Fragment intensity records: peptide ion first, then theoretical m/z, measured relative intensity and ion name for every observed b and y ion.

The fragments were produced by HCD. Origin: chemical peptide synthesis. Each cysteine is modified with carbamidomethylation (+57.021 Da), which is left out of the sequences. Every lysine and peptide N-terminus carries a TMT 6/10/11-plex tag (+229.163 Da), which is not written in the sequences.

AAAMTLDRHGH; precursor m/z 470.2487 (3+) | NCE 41
156.077	57	y1
213.098	25	y2
253.633	3	y4^2
301.207	20	b1
311.146	1	y5^2
350.157	9	y3
367.688	2	y6^2
372.244	58	b2
418.212	1	y7^2
443.282	100	b3
506.258	10	y4
530.295	11	b8^2
574.322	30	b4
598.824	2	b9^2
621.285	15	y5
627.335	3	b10^2
675.370	11	b5
734.369	11	y6
788.454	2	b6
835.417	8	y7
903.481	6	b7
966.457	2	y8

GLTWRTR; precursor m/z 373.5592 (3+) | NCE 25
175.119	48	y1
216.638	4	y3^2
276.167	45	y2
287.192	27	b1
309.677	13	y4^2
360.201	6	y5^2
400.276	100	b2
416.743	6	y6^2
422.256	34	b5^2
432.268	8	y3
472.779	24	b6^2
501.323	98	b3
618.347	3	y4
687.403	7	b4
719.395	1	y5

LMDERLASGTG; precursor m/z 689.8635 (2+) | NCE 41
177.087	21	y2
234.108	5	y3
321.140	2	y4
343.254	53	b1
437.736	24	b5^2
474.295	34	b2
494.278	2	b6^2
505.262	2	y6
529.797	3	b7^2
573.313	3	b8^2
589.322	98	b3
601.824	2	b9^2
652.348	2	b10^2
661.363	26	y7
718.364	23	b4
790.405	100	y8
874.465	2	b5
905.432	5	y9
1036.473	11	y10

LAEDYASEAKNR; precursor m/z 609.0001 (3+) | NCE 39
175.119	54	y1
289.162	9	y2
323.714	3	y3^2
343.254	47	b1
359.232	55	y4^2
414.291	24	b2
423.753	6	y5^2
467.269	10	y6^2
502.788	8	y7^2
543.334	24	b3
584.320	87	y8^2
641.833	11	y9^2
646.420	3	y3
658.361	100	b4
706.354	7	y10^2
717.457	7	y4
741.873	26	y11^2
768.919	5	b10^2
821.424	21	b5
825.941	18	b11^2
846.500	3	y5
892.461	9	b6
933.531	8	y6
979.493	4	b7
1004.569	7	y7
1108.536	4	b8
1167.632	4	y8
1179.573	2	b9
1282.659	2	y9

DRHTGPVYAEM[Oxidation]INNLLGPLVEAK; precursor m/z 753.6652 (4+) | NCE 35
338.216	1	y4^2
345.197	5	b1
376.276	44	y1
443.284	22	y6^2
447.313	60	y2
452.568	2	b10^3
471.795	3	y7^2
496.777	11	b7^2
501.298	1	b2
501.580	12	b11^3
528.337	1	y8^2
576.355	100	y3
577.289	3	b13^3
578.309	17	b8^2
613.828	18	b9^2
615.303	23	b14^3
638.357	5	b3
652.998	35	b15^3
675.424	63	y4
678.349	48	b10^2
739.405	9	b4
751.867	69	b11^2
788.508	12	y5
808.409	28	b12^2
865.430	22	b13^2
885.561	39	y6
922.452	61	b14^2
942.582	69	y7
978.994	31	b15^2
992.547	6	b7
1035.536	12	b16^2
1055.666	22	y8
1064.046	18	b17^2
1155.611	5	b8
1226.648	3	b9
1355.691	2	b10

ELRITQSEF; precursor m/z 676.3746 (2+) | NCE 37
166.086	39	y1
359.213	36	b1
371.245	3	b4^2
421.768	13	b5^2
472.297	28	b2
485.798	29	b6^2
529.314	33	b7^2
593.835	100	b8^2
628.398	11	b3
842.530	13	b5
880.452	7	y7
970.588	11	b6
993.536	83	y8
1057.620	6	b7
1186.663	7	b8

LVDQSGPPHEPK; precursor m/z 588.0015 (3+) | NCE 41
343.254	17	b1
370.219	4	y4^2
376.276	20	y1
418.745	3	y5^2
442.323	19	b2
467.271	5	y6^2
473.328	100	y2
557.350	36	b3
580.817	2	b9^2
602.371	11	y3
685.408	12	b4
739.430	6	y4
772.440	10	b5
829.462	39	b6
836.483	7	y5
926.514	1	b7

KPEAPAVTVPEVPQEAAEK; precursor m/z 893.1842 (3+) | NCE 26
294.218	2	b1^2
376.276	17	y1
407.265	10	b3^2
442.784	12	b4^2
491.310	8	b5^2
501.277	24	y7^2
505.318	12	y2
526.829	39	b6^2
550.811	3	y8^2
576.355	70	y3
587.428	24	b1
626.887	85	b8^2
647.393	19	y4
663.859	6	y10^2
676.421	29	b9^2
776.435	18	y5
789.469	9	b11^2
813.523	6	b3
839.003	2	b12^2
884.561	14	b4
904.494	6	y6
1001.547	100	y7
1052.651	6	b6
1100.615	8	y8
1151.719	10	b7
1229.657	3	y9
1252.767	15	b8
1326.710	58	y10
1351.835	19	b9
1425.779	2	y11
1526.826	2	y12
1577.930	3	b11
1676.999	4	b12